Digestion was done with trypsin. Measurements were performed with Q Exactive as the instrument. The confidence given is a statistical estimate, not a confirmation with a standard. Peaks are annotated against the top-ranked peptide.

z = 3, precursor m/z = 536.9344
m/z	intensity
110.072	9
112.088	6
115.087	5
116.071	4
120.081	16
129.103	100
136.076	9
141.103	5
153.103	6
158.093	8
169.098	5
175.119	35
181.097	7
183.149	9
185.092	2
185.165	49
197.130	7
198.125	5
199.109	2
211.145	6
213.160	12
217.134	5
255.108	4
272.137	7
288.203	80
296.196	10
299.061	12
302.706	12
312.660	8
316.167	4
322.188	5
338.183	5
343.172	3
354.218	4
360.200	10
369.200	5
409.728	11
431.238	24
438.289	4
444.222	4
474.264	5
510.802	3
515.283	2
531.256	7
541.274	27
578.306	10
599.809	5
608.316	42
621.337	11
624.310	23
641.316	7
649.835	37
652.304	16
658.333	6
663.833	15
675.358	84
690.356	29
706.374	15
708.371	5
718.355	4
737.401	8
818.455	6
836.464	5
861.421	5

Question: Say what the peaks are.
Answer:
  112.088 imm R-NH3
  120.081 imm F
  158.093 y1-NH3
  175.119 y1
  181.097 PT-H2O internal
  185.165 a2
  199.109 PT internal
  213.160 b2
  272.137 y2-NH3
  296.196 b3-H3PO4
  316.167 PFA internal
  338.183 y6^2
  343.172 y3-NH3
  360.200 y3
  431.238 y4
  444.222 TRAD internal
  531.256 p-NH3^3
  541.274 PTRAD internal
  578.306 y5
  608.316 y11^2
  649.835 y12-H3PO4^2
  652.304 b12-NH3^2
  658.333 y6-NH3
  675.358 y6
  706.374 y13-H3PO4^2
  836.464 b8-H3PO4
  861.421 y8

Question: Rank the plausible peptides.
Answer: VLT(ph)PTRADPFAANR, confident